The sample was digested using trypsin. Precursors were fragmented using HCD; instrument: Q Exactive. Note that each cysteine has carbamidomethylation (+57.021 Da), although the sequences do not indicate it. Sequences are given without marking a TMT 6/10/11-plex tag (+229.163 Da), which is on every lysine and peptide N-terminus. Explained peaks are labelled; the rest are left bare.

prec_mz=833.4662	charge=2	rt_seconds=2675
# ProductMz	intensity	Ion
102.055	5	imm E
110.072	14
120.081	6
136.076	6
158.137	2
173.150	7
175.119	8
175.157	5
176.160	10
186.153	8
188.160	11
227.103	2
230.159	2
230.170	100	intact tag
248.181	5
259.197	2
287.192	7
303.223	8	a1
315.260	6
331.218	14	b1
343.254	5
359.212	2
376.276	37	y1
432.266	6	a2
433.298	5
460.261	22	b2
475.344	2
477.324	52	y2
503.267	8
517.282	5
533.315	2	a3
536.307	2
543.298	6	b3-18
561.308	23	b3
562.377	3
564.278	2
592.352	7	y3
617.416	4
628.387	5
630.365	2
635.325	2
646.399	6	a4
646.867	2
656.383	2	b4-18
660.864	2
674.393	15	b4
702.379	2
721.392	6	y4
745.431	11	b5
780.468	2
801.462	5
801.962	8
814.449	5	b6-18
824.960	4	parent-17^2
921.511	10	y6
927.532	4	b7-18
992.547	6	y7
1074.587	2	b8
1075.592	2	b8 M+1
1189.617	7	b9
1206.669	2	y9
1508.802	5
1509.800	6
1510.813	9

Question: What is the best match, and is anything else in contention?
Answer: TETLASLEDTK
Match confidence: 0.90
Other contenders: none

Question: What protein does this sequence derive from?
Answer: CAP-Gly domain-containing linker protein 1 (Clip1, Q922J3), residues 1056 to 1066.